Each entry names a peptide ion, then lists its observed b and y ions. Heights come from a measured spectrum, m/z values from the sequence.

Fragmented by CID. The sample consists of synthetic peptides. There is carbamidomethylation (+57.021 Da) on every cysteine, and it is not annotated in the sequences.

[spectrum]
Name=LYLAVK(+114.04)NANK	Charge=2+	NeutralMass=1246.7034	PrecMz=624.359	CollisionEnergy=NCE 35
(688.3737,100.00) y5,
(858.4792,21.00) y7,
(261.1557,16.00) y2,
(560.3442,15.00) b5,
(446.2358,13.00) y4,
(486.2853,12.00) y8++,
(277.1547,11.00) b2,
(787.4421,11.00) y6,
(802.4822,11.00) b6,
(971.5632,11.00) y8,
(390.2387,9.00) b3,
(567.8170,7.00) y9++,
(916.5251,6.00) b7,
(987.5622,6.00) b8,
(461.2758,5.00) b4,
(332.1928,4.00) y3,
(1101.6051,3.00) b9,
(429.7432,2.00) y7++,
(394.2247,1.00) y6++,
(551.3062,1.00) b9++

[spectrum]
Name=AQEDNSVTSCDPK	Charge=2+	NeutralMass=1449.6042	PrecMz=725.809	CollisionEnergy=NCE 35
(707.3029,100.00) y6,
(1207.4531,81.01) b11,
(1251.5157,60.01) y11,
(606.2552,40.99) y5,
(1122.4731,36.01) y10,
(244.1656,29.00) y2,
(806.3713,28.00) y7,
(893.4033,26.00) y8,
(1007.4462,24.00) y9,
(626.2615,16.00) y11++,
(519.2231,14.00) y4,
(329.1456,10.00) b3,
(744.3159,10.00) b7,
(359.1925,9.00) y3,
(645.2474,9.00) b6,
(845.3635,9.00) b8,
(558.2155,7.00) b5,
(444.1725,6.00) b4,
(690.2908,6.00) y12++,
(1092.4263,6.00) b10,
(932.3956,4.00) b9,
(1304.5060,2.00) b12

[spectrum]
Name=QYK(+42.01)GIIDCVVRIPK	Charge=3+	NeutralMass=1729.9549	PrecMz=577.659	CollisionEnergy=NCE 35
(635.3710,100.00) y11++,
(550.3182,34.01) y9++,
(720.4238,26.00) y12++,
(436.2628,22.00) y7++,
(606.8603,9.00) y10++,
(493.7762,8.00) y8++,
(244.1656,4.00) y2,
(292.1292,4.00) b2,
(612.4191,4.00) y5,
(792.9319,4.00) b13++,
(513.3508,3.00) y4,
(801.9554,3.00) y13++,
(560.2788,2.00) b9++,
(744.4056,2.00) b12++,
(356.2474,1.00) y6++,
(357.2496,1.00) y3,
(462.2347,1.00) b3,
(711.4875,1.00) y6

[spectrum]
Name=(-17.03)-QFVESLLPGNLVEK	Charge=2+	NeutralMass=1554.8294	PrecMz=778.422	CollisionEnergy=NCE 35
(756.4250,100.00) y7,
(800.4189,31.01) b7,
(869.5091,23.00) y8,
(687.3348,18.99) b6,
(487.2187,7.00) b4,
(574.2507,4.00) b5,
(358.1761,3.00) b3,
(488.3079,2.00) y4,
(659.3723,2.00) y6,
(982.5931,2.00) y9,
(1069.6252,2.00) y10,
(599.8375,1.00) y11++,
(1181.6201,1.00) b11,
(1280.6885,1.00) b12

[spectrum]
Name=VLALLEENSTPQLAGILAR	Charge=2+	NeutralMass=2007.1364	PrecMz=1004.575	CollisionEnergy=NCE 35
(938.5782,100.00) y9,
(529.3456,24.00) y5,
(1039.6259,20.00) y10,
(1070.5729,18.01) b10,
(1126.6578,16.00) y11,
(882.4931,13.00) b8,
(1240.7008,13.00) y12,
(359.2401,12.00) y3,
(600.3828,12.00) y6,
(969.5251,12.00) b9,
(1479.8053,11.00) b14,
(1649.9109,11.00) b16,
(768.4502,9.00) b7,
(1369.7434,8.00) y13,
(713.4669,7.00) y7,
(1408.7682,7.00) b13,
(1498.7860,7.00) y14,
(639.4076,6.00) b6,
(472.3242,5.00) y4,
(1834.0320,5.00) b18,
(862.9807,4.00) y16++,
(898.4993,4.00) y17++,
(1762.9949,4.00) b17,
(397.2809,3.00) b4,
(510.3650,3.00) b5,
(806.4387,3.00) y15++,
(841.5254,3.00) y8,
(1295.6842,3.00) b12,
(749.8966,2.00) y14++,
(1536.8268,2.00) b15,
(1611.8701,2.00) y15,
(685.3754,1.00) y13++

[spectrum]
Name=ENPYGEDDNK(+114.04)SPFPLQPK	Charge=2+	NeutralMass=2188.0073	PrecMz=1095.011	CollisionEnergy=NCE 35
(973.4318,100.00) b16++,
(582.3610,89.01) y5,
(913.5142,77.00) y8,
(826.4822,74.02) y7,
(1269.6949,32.01) y10,
(1499.7489,26.00) y12,
(1384.7219,23.00) y11,
(1685.8130,22.00) y14,
(1607.6609,18.01) b13,
(1155.6521,15.00) y9,
(843.4101,14.00) y14++,
(1276.5077,14.00) b10,
(1030.4896,13.00) y17++,
(1363.5397,13.00) b11,
(1945.8562,13.00) b16,
(1034.3698,8.00) b9,
(372.2242,7.00) y3,
(1817.7977,7.00) b15,
(690.2729,6.00) b6,
(729.4294,6.00) y6,
(920.3268,6.00) b8,
(1628.7915,5.00) y13,
(805.2999,3.00) b7,
(924.9418,3.00) y15++,
(1848.8762,3.00) y15,
(485.3082,2.00) y4,
(504.2089,2.00) b4,
(730.7999,2.00) b12++,
(750.3781,2.00) y12++,
(814.8994,2.00) y13++,
(852.8605,2.00) b14++,
(1021.9581,2.00) b17++,
(1704.7136,2.00) b14,
(561.2303,1.00) b5,
(635.3511,1.00) y10++,
(909.4025,1.00) b15++,
(1460.5924,1.00) b12

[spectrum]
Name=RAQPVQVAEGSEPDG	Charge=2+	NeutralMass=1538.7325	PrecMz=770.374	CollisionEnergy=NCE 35
(1252.6281,100.00) b12,
(288.1190,43.99) y3,
(761.2948,23.00) y8,
(979.5320,20.00) b9,
(779.4523,18.01) b7,
(850.4894,18.01) b8,
(680.3839,15.00) b6,
(690.2577,15.00) y7,
(1123.5854,13.00) b11,
(561.2151,12.00) y6,
(490.2696,10.00) b9++,
(552.3253,10.00) b5,
(988.4218,8.00) y10,
(1184.5430,8.00) y12,
(356.2041,7.00) b3,
(626.8177,7.00) b12++,
(675.3441,7.00) b13++,
(860.3632,7.00) y9,
(518.7803,6.00) b10++,
(732.8575,6.00) b14++,
(417.1616,5.00) y4,
(1036.5535,5.00) b10,
(562.2964,4.00) b11++,
(504.1936,3.00) y5,
(390.2298,1.00) b7++,
(425.7483,1.00) b8++